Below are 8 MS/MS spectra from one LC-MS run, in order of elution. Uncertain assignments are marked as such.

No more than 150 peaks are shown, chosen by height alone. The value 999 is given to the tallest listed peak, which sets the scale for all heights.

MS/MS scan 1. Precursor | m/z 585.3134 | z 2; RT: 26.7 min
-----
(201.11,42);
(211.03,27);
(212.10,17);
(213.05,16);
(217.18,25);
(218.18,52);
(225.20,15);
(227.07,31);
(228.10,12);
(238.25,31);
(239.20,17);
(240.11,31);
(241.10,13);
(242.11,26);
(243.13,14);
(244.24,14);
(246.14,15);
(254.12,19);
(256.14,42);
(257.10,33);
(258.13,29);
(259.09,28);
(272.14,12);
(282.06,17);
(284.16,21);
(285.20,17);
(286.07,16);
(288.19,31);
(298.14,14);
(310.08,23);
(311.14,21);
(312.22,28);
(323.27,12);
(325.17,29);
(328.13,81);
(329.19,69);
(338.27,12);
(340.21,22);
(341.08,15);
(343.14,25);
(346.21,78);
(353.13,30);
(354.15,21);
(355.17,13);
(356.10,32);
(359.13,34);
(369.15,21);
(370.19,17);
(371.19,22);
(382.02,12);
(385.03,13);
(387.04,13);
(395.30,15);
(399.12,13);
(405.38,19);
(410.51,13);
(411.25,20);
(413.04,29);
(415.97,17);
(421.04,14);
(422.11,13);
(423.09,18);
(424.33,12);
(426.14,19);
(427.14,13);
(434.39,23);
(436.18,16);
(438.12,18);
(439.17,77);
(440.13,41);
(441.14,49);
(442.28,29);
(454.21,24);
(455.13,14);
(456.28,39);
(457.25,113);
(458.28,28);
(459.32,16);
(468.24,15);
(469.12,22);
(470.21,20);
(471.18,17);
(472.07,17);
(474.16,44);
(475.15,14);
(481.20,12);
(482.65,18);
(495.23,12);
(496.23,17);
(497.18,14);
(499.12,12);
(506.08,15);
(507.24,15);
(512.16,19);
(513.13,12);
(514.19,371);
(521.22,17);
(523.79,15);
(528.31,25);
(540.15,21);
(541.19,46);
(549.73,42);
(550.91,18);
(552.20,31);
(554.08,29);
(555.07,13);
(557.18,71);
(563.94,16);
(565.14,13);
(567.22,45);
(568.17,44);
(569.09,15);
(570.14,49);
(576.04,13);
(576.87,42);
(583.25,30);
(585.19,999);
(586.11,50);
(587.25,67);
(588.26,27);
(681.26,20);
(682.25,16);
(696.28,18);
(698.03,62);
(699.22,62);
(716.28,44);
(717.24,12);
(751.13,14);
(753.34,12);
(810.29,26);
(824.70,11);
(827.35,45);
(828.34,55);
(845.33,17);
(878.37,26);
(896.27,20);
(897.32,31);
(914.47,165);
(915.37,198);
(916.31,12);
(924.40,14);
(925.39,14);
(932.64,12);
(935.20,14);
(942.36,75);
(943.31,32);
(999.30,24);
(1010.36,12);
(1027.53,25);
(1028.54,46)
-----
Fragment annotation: y9^2 at 514.19, y8 at 914.47, y3-18 at 328.13, y3 at 346.21, y2 at 218.18, y7 at 827.35, y6 at 716.28, y4 at 474.16, y10^2 at 549.73, b3 at 256.14, y2-17 at 201.11, y4-18 at 456.28, b3-18 at 238.25, y8-17 at 897.32, b6 at 583.25, b4-18 at 325.17, y9 at 1027.53, b4 at 343.14, b5 at 454.21, b7 at 696.28, b5-18 at 436.18, y4 13C at 475.15, y6 13C at 717.24
What it could be:
1. AAISE(-h2o)EIQQAK (40%)
2. AAISEE(-h2o)IQQAK (25%)
3. AAIS(-h2o)EEIQQAK (20%)
Protein: 5-methyltetrahydropteroyltriglutamate--homocysteine methyltransferase (metE, P80877)
Position in protein: 369-379
Precursor neutral mass: 1168.612 Da

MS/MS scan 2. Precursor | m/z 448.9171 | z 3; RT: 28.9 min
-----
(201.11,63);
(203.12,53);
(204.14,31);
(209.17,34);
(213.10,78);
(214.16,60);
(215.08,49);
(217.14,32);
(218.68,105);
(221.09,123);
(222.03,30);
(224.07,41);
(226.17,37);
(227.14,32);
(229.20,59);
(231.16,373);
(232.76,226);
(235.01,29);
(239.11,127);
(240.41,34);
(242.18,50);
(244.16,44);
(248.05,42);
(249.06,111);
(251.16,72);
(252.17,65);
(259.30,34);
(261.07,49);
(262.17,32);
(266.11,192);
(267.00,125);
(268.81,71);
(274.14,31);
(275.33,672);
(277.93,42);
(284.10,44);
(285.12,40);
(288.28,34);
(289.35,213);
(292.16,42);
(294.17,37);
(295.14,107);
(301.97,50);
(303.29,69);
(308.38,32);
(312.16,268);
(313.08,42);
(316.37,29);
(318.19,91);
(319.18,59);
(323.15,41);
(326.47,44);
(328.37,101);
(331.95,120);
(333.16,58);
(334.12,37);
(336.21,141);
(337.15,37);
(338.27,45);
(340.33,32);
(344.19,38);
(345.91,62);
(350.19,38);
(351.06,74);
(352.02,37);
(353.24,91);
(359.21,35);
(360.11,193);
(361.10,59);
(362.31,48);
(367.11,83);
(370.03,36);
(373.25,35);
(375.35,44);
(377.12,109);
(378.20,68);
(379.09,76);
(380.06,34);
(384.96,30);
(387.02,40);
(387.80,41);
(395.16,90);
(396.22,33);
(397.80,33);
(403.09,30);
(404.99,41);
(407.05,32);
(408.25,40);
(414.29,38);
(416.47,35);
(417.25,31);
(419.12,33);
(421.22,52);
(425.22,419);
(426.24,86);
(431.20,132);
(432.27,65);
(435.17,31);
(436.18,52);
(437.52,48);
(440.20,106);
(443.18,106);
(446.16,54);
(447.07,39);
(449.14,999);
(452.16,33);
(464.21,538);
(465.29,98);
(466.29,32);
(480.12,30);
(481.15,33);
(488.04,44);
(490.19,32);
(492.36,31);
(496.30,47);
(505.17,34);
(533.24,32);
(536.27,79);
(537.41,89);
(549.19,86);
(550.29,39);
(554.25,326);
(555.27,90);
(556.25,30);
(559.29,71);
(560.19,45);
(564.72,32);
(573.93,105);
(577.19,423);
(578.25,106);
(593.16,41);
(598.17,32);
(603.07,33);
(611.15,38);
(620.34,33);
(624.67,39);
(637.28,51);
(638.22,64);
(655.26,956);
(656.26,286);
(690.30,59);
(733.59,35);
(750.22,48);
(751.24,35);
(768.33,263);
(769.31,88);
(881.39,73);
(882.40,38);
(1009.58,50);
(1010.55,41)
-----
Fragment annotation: y5 at 655.26, b4 at 464.21, b5 at 577.19, y3 at 425.22, y4 at 554.25, y5 13C at 656.26, y2 at 312.16, y6 at 768.33, b4^2 at 232.76, b5^2 at 289.35, b3 at 336.21, y2-17 at 295.14, b5 13C at 578.25, p-18^3 at 443.18, y9^2 at 573.93, y5^2 at 328.37, b4 13C at 465.29, b3-18 at 318.19, y4 13C at 555.27, y6 13C at 769.31, y3 13C at 426.24, y4-18 at 536.27, b6 at 690.30, y8 at 1009.58
What it could be:
1. PTHQIITELHR (99%)
PTMs: none
Precursor mass error: -1.1 ppm
Protein: NADH dehydrogenase-like protein YjlD (yjlD, P80861)
Position in protein: 39-49
Precursor neutral mass: 1343.729 Da

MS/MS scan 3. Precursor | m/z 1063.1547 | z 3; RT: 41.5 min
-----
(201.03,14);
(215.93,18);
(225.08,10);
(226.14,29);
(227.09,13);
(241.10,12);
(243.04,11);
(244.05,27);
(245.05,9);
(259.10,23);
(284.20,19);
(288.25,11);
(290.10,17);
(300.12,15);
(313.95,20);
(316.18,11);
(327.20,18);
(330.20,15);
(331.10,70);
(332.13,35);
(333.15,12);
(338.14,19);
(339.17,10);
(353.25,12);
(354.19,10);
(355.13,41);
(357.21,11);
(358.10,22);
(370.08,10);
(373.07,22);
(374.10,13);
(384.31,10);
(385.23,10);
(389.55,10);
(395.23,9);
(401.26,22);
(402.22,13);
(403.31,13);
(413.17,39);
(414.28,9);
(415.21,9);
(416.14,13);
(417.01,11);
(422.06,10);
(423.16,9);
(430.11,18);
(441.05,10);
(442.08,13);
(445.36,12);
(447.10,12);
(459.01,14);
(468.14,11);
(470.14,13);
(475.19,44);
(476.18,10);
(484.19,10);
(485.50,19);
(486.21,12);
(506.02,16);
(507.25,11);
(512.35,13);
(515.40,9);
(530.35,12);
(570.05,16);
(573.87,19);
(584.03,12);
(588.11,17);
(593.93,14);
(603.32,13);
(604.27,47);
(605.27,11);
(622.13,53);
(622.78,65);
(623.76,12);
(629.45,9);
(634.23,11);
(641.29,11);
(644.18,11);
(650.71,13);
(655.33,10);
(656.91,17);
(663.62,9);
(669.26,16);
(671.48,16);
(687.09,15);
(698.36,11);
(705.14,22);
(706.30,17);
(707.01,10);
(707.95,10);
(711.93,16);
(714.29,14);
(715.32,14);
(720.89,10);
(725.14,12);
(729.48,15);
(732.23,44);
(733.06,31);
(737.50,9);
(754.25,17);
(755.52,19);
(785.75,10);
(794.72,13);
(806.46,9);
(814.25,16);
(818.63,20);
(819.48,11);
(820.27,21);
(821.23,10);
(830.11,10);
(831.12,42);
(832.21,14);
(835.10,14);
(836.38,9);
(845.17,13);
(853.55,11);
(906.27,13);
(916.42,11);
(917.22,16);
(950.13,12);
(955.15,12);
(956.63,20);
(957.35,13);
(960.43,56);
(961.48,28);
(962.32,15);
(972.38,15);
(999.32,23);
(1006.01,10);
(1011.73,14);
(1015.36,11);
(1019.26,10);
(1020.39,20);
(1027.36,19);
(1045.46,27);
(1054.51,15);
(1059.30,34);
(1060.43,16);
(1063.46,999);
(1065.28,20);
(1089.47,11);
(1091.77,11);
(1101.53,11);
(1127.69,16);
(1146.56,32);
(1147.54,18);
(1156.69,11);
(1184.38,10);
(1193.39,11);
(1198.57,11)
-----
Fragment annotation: y7 at 960.43, y4 at 604.27, y5 at 732.23, y3 at 475.19, b3-18 at 355.13, y9 at 1146.56, y7 13C at 961.48, b2 at 244.05, b3 at 373.07, y2 at 338.14, y9 13C at 1147.54, b16^2 at 972.38, y5-18 at 714.29, b4 at 486.21, y4 13C at 605.27, b4-18 at 468.14, b8 at 1015.36, y3 13C at 476.18
What it could be:
1. ENELDEERLEAEEELDPSVEVQEHYR via the M+1 peak (99%)
PTMs: none
Protein: UPF0699 transmembrane protein YdbT (ydbT, P96616)
Position in protein: 156-181
Precursor neutral mass: 3186.442 Da (M+1 peak)

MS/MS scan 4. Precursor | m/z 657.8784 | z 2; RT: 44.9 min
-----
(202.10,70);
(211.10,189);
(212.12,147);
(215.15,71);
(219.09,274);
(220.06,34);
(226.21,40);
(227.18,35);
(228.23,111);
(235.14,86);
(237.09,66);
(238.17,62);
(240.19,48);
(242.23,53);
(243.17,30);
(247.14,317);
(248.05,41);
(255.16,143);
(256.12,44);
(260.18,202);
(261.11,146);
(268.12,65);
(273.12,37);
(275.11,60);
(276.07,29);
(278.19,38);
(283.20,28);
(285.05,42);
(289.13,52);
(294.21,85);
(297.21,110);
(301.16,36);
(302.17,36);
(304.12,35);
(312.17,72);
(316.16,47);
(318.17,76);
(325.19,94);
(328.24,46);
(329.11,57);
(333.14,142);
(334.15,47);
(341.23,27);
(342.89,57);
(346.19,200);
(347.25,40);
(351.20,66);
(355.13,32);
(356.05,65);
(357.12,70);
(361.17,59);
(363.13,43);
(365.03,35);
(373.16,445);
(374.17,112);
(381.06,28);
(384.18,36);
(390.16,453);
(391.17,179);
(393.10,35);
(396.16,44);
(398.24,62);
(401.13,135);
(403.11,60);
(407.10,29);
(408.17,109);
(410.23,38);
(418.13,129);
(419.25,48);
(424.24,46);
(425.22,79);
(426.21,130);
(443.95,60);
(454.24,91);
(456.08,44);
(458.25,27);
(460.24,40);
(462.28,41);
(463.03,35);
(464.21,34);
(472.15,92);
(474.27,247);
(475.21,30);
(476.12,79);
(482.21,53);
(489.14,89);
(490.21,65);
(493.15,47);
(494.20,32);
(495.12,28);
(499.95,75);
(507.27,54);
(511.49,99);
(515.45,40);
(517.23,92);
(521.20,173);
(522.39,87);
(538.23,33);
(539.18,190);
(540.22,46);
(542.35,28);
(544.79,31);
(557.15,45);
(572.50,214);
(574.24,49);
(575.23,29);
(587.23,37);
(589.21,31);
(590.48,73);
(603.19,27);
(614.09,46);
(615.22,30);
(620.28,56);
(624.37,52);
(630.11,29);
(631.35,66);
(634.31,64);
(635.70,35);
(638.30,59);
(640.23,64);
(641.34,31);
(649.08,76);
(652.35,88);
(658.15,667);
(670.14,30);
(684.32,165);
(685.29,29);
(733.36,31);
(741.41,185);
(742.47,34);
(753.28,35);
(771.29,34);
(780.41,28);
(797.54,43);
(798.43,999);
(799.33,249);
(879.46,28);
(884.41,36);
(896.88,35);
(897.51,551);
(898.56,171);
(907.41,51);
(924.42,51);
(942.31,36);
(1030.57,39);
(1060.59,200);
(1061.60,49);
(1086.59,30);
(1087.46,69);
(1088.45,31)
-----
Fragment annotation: y8 at 798.43, y9 at 897.51, a4 at 390.16, y3 at 373.16, y8 13C at 799.33, y4 at 474.27, y11^2 at 572.50, y2 at 260.18, y10 at 1060.59, y7 at 741.41, y9 13C at 898.56, y6 at 684.32, b3 at 255.16, b4-17 at 401.13, b4 at 418.13, y3 13C at 374.17, b5 at 517.23, a5 at 489.14, b3-18 at 237.09, b10-18 at 924.42, b6 at 574.24, y10 13C at 1061.60, b4 13C at 419.25, b6-17 at 557.15, b10 at 942.31, y7 13C at 742.47, y4 13C at 475.21, y6 13C at 685.29, y8-18 at 780.41, y9-18 at 879.46
What it could be:
1. GNT(-h2o)YVGGPITLIK (90%)
PTMs: dehydration on T3
Precursor mass error: +6.0 ppm
Protein: Sulfate adenylyltransferase (sat, O34764)
Position in protein: 141-153
Precursor neutral mass: 1313.742 Da

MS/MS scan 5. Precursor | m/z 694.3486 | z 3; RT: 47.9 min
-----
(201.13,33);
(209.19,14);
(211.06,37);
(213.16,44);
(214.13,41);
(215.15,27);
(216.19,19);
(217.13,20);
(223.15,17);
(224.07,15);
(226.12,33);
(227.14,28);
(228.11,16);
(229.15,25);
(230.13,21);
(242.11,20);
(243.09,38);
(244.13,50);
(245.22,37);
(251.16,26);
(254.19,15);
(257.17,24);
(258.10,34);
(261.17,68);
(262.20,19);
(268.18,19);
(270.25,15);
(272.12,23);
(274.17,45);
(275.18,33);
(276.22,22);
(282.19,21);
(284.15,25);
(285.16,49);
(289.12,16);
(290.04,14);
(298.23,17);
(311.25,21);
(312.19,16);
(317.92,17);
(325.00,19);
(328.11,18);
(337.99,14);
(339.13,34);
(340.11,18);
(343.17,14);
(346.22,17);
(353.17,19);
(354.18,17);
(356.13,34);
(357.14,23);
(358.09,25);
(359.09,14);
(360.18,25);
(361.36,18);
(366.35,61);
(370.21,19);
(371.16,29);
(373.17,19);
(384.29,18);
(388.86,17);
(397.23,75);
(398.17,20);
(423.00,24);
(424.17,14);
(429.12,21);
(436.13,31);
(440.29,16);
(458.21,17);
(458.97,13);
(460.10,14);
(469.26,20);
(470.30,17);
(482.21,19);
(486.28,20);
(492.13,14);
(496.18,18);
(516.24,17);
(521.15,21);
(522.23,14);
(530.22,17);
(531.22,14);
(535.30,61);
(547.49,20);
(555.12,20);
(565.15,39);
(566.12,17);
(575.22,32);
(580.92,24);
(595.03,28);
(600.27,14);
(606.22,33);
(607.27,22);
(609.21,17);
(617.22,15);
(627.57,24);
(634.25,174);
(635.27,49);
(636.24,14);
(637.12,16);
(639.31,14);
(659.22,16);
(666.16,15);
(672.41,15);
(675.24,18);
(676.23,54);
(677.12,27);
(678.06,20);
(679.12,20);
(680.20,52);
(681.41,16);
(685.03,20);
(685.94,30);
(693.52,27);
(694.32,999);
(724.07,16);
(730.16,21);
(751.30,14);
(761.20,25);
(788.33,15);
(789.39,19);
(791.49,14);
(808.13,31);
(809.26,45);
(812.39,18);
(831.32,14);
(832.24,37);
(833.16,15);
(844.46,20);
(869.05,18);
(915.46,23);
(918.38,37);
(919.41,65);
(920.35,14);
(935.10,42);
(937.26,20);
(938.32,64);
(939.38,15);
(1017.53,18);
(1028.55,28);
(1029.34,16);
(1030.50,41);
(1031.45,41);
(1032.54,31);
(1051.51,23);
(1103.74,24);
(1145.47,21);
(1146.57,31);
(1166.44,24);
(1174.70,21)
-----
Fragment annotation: b6 at 634.25, y7 at 938.32, b5 at 535.30, b7^2 at 366.35, y11^2 at 676.23, y5 at 680.20, b6 13C at 635.27, y6 at 809.26, b10 at 1030.50, y4 at 565.15, y3 at 436.13, b2 at 251.16, y9 at 1166.44, b9 at 915.46, b8 at 844.46, y4 13C at 566.12, b9^2 at 458.21, y2 at 289.12, y7 13C at 939.38, b6-17 at 617.22, y14^2 at 831.32
What it could be:
1. HILGNVPIADLEEN(deam)EFNR (95%)
PTMs: deamidation on N14
Precursor mass error: +0.7 ppm
Protein: Oligopeptide-binding protein AppA (appA, P42061)
Position in protein: 185-202
Precursor neutral mass: 2080.024 Da

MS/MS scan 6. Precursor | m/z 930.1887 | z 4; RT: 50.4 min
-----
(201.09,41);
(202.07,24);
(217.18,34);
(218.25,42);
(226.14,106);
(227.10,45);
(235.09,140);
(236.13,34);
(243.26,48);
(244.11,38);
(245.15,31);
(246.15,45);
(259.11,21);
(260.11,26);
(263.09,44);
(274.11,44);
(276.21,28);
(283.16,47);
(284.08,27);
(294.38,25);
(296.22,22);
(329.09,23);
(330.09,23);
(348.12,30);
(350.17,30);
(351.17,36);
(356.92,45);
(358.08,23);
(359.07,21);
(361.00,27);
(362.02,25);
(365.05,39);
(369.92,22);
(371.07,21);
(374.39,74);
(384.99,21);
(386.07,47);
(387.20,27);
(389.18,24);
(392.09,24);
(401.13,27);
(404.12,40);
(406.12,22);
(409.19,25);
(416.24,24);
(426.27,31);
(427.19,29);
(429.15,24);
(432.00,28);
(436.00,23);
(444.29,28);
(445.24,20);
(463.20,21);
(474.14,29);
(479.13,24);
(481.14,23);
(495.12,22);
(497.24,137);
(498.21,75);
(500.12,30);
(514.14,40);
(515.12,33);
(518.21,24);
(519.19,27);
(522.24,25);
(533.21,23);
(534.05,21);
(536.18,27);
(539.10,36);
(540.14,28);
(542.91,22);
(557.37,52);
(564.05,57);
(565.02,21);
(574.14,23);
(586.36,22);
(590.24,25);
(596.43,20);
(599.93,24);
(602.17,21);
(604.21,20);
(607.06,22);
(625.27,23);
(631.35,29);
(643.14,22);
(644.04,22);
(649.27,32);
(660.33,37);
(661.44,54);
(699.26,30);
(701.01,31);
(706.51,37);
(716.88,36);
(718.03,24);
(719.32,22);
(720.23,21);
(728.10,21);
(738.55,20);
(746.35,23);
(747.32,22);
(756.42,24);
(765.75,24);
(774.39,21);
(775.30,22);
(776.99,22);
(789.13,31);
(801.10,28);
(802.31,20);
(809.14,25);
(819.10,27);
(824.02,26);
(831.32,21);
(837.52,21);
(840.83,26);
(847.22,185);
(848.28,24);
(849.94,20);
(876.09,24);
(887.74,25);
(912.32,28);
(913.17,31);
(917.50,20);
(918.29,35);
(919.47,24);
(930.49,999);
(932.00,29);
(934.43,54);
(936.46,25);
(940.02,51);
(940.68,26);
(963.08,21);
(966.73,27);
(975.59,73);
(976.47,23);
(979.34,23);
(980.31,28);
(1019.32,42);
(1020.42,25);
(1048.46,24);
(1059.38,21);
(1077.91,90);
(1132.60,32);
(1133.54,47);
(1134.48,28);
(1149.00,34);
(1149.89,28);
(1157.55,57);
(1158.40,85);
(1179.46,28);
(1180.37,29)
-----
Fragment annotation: y22^3 at 847.22, a2 at 235.09, y19^2 at 1077.91, y17^2 at 975.59, y20^2 at 1157.55, y16^2 at 940.02, b2 at 263.09, y2 at 218.25, y3 at 404.12, y5 at 660.33, y7 at 918.29, y9 at 1132.60, b3 at 350.17, y7 13C at 919.47, b8 at 979.34, b4 at 463.20
What it could be:
1. YVSLDQLC(cam)LSPQC(cam)GFASTEEGN(deam)KLTEEQQWAK (30%)
2. YVSLDQLC(cam)LSPQC(cam)GFASTEEGNKLTEEQ(deam)QWAK (20%)
3. YVSLDQLC(cam)LSPQC(cam)GFASTEEGNKLTEEQQ(deam)WAK (20%)
Precursor neutral mass: 3716.726 Da

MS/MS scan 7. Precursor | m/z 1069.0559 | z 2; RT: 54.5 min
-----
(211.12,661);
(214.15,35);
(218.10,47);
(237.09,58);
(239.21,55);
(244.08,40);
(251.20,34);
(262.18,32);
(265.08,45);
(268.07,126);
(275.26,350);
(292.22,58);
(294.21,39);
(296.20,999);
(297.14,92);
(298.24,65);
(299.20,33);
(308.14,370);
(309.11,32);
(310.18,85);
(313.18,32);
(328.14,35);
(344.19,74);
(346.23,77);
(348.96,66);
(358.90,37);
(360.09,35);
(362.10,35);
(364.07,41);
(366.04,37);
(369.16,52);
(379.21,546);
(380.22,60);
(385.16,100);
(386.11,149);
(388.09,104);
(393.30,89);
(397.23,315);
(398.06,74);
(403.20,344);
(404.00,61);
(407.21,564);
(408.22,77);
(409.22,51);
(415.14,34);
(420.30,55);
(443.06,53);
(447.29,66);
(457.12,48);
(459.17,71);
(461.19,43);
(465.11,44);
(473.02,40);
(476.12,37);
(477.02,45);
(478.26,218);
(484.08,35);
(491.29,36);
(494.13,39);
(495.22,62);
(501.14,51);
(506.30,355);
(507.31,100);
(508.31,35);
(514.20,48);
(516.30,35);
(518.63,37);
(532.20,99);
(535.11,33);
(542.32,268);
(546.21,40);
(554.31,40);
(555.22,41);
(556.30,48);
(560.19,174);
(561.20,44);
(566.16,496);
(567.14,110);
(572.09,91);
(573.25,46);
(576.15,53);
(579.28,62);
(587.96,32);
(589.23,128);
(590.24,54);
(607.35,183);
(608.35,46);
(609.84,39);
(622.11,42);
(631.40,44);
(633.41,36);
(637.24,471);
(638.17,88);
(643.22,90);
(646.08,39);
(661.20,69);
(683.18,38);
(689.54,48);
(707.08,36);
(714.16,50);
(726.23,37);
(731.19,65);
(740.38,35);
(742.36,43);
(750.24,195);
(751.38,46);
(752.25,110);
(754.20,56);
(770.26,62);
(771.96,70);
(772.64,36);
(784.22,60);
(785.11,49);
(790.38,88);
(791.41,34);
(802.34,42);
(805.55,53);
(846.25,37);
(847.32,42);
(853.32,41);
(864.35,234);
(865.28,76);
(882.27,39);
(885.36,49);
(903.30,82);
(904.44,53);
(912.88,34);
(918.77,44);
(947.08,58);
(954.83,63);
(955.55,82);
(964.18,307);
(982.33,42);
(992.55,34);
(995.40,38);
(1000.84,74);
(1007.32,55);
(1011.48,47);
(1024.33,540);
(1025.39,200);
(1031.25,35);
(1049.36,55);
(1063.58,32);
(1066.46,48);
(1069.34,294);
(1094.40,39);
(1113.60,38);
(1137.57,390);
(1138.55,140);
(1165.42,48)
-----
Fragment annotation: b2 at 211.12, b4 at 407.21, a4 at 379.21, y9 at 1024.33, y5 at 566.16, y6 at 637.24, y10 at 1137.57, b3 at 308.14, b5 at 506.30, y3 at 275.26, y4 at 403.20, y17^2 at 964.18, y8 at 864.35, a5 at 478.26, y9 13C at 1025.39, y7 at 750.24, b6 at 607.35, y4-17 at 386.11, y10 13C at 1138.55, b6-18 at 589.23, y5 13C at 567.14, b7-18 at 752.25, y4-18 at 385.16, b5 13C at 507.31, y6 13C at 638.17, b4 13C at 408.22, y8 13C at 865.28, y4 13C at 404.00, b6-18 13C at 590.24, y2 at 218.10, b6 13C at 608.35, y7 13C at 751.38, a7 at 742.36, b10 at 1113.60
What it could be:
1. PLPVVTYTEIC(cam)NLAYQGAK (99%)
PTMs: carbamidomethylation on C11
Precursor mass error: +2.2 ppm
Protein: Aspartokinase 1 (dapG, Q04795)
Position in protein: 196-214
Precursor neutral mass: 2136.097 Da

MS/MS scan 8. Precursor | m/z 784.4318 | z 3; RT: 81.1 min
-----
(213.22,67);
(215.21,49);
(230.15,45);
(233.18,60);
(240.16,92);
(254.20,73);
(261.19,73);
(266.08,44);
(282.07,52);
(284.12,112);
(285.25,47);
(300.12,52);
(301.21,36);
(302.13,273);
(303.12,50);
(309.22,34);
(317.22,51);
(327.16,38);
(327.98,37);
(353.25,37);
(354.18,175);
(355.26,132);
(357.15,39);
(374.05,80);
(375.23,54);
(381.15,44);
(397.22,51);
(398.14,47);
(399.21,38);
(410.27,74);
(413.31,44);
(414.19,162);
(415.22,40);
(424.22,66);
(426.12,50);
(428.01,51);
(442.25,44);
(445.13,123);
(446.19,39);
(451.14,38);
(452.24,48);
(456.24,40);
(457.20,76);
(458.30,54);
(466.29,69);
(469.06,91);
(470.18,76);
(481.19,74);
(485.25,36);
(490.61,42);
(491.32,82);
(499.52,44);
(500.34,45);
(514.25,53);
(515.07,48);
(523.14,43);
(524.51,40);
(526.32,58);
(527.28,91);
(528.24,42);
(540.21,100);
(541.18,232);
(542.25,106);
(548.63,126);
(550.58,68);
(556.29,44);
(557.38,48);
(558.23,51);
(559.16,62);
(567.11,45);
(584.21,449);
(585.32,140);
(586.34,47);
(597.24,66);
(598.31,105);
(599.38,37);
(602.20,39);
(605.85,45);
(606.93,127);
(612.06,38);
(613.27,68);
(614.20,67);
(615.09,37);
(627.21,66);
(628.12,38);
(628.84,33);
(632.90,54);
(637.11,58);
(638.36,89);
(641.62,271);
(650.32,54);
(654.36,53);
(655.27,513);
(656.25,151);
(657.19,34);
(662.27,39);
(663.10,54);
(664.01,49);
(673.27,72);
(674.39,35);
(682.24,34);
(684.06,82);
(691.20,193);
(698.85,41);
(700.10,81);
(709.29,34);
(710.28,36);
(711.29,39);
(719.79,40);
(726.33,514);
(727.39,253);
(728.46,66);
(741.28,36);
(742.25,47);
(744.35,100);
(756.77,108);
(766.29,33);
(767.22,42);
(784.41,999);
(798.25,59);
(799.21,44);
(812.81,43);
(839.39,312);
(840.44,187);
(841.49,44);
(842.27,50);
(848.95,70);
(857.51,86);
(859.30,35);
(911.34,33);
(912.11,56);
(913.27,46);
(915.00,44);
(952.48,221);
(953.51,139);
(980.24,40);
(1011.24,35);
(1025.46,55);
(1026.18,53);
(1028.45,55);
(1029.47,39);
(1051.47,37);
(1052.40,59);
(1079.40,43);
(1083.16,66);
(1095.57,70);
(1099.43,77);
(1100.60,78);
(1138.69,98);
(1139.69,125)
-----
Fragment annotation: none made
What it could be: unknown
Precursor neutral mass: 2350.274 Da

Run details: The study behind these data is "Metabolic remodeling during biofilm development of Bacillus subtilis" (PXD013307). This sample is of Bacillus subtilis subsp. subtilis NCIB 3610 = ATCC 6051 = DSM 10 origin. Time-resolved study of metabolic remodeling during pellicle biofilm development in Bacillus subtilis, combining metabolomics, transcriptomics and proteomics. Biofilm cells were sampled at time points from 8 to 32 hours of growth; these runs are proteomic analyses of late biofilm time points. Conditions of this sample: strain: NCIB 3610; material: pellicle biofilm cells; time: 32 h. The protease here was trypsin. Note that fragmentation was by HCD. Fragment masses are of low resolution, good to about 0.5 m/z.